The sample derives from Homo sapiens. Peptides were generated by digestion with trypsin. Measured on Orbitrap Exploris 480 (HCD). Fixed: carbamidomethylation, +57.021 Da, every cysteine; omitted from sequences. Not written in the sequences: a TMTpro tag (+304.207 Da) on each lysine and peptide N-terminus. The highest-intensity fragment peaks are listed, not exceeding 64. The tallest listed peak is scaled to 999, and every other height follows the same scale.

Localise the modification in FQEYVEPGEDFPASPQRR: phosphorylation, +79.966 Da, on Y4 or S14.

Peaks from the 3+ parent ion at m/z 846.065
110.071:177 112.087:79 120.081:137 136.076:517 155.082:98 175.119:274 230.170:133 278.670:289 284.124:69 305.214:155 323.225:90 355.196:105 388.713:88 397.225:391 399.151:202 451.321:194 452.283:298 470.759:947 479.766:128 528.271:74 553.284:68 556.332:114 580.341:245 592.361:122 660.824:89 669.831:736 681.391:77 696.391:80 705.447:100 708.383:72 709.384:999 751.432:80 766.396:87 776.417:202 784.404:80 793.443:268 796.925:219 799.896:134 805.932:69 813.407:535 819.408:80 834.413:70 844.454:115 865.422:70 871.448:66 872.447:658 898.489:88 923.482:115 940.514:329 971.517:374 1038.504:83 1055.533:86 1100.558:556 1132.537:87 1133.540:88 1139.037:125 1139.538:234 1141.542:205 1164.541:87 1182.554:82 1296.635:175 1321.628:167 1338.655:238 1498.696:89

Assigned site S14: FQEYVEPGEDFPAS[Phospho]PQRR. With the modification on S14 there is a fit to b4 at 872.447, b5 at 971.517 and b6 at 1100.558; with it on Y4 there is not.

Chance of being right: 99%
Ion assignments:
112.087: R-17 immonium
120.081: F immonium
136.076: Y immonium
155.082: internal PG
175.119: y1
278.670: y4^2
284.124: internal EPG
305.214: whole tag
397.225: y7-98^2
399.151: internal PGED
452.283: b1
470.759: y8-98^2
528.271: y9-98^2
556.332: y4
580.341: b2
669.831: y12-98^2
681.391: a3
696.391: y6-98
709.384: b3
793.443: y7-98
813.407: prec-98^3
844.454: a4
865.422: y15-98^2
872.447: b4
940.514: y8-98
971.517: b5
1055.533: y9-98
1100.558: b6
1338.655: y12-98
1498.696: b10